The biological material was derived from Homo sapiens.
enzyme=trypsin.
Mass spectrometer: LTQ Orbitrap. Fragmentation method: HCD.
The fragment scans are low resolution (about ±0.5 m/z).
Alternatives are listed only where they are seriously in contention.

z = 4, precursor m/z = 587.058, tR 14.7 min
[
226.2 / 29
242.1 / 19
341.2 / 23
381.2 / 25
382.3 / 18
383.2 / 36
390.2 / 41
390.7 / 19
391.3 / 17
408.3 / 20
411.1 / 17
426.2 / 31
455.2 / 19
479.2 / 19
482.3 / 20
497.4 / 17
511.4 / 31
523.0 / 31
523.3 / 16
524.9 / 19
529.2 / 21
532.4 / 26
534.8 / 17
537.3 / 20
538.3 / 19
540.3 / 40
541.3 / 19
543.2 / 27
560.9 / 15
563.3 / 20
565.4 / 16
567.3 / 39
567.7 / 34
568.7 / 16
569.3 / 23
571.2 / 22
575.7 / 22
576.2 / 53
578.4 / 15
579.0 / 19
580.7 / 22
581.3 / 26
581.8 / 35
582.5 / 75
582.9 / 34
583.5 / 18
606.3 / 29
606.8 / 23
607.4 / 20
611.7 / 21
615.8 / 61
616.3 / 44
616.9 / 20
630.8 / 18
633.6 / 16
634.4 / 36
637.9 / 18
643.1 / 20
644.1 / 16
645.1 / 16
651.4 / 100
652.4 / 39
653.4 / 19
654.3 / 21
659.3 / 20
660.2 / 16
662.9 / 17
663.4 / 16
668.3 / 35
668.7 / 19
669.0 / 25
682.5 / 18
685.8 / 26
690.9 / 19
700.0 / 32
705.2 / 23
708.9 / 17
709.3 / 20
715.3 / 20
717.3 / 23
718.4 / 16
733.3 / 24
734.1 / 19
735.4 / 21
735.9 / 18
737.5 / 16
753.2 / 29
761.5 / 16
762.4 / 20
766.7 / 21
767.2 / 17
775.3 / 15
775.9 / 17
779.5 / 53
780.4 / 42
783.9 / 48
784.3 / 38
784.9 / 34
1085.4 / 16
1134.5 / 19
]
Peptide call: RPATPKKPVGEVHSQFSTGHAN - 99%
Modifications: none; Intensity explained: 27%; Protein's organism: Homo sapiens; Measured neutral mass: 2344.203 Da; Order not fixed by the main ion series: R1-T4, G10-E11, H13-Q15, F16-S17, T18-G19, H20-N22
Peak identities:
- 226.2: a2
- 341.2: y3
- 390.2: b7²⁺
- 426.2: b4
- 523.3: b5
- 581.8: b11²⁺
- 582.5: precursor-H2O⁴⁺
- 616.3: b17³⁺
- 630.8: b12²⁺
- 651.4: b6
- 652.4: b6 13C
- 685.8: y13²⁺
- 733.3: y7
- 735.4: y14²⁺
- 761.5: b7-H2O
- 762.4: b7-NH3
- 779.5: b7
- 783.9: y15²⁺
- 1085.4: y10